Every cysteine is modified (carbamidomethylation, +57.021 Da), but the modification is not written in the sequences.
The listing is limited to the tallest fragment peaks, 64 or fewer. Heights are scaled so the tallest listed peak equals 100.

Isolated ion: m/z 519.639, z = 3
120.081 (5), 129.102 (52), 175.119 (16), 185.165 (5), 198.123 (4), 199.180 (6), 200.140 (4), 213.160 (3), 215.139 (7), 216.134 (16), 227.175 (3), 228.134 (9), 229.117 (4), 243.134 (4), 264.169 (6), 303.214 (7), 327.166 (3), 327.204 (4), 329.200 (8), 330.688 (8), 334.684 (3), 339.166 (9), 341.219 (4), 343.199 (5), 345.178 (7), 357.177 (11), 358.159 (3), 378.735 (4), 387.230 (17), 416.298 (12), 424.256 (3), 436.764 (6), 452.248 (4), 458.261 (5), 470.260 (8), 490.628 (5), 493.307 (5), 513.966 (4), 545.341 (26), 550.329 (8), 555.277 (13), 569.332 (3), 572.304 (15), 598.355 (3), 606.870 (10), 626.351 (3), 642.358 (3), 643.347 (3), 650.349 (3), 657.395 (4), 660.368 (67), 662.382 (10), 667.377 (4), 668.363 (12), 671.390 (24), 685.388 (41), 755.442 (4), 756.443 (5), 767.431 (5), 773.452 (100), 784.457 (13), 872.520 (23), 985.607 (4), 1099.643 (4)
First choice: SKELNLVLDEIKR, 99%
Mods: none | Measured neutral mass: 1555.895 Da | Order not fixed by the main ion series: none
Ions assigned:
y(1) 175.119
int LV-CO 185.165
b(2)-H2O 198.123
y(3)-NH3(2+) 200.140
int LV 213.160
int EL-CO 215.139
b(2) 216.134
int LN 228.134
int LD 229.117
int EL 243.134
y(4)-H2O(2+) 264.169
y(2) 303.214
b(3)-H2O 327.166
int NLV 327.204
y(5)(2+) 330.688
b(6)-NH3(2+) 334.684
int ELN-H2O 339.166
int LNL 341.219
b(6)(2+) 343.199
b(3) 345.178
int ELN 357.177
int LDE 358.159
y(6)(2+) 387.230
y(3) 416.298
y(7)(2+) 436.764
b(4) 458.261
int ELNL 470.260
y(12)(3+) 490.628
y(8)(2+) 493.307
precursor-NH3(3+) 513.966
y(4) 545.341
y(9)(2+) 550.329
b(5)-NH3 555.277
b(5) 572.304
y(10)-NH3(2+) 598.355
y(10)(2+) 606.870
y(5)-H2O 642.358
y(5)-NH3 643.347
a(6) 657.395
y(5) 660.368
y(11)-H2O(2+) 662.382
b(6)-H2O 667.377
b(6)-NH3 668.363
y(11)(2+) 671.390
b(6) 685.388
y(6)-H2O 755.442
b(7)-NH3 767.431
y(6) 773.452
b(7) 784.457
y(7) 872.520
y(8) 985.607
y(9) 1099.643

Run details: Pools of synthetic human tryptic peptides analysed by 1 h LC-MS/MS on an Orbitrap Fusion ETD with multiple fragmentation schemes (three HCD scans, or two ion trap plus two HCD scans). Sample conditions: run type: standard. The fragments were produced by HCD. Source: synthetic peptides.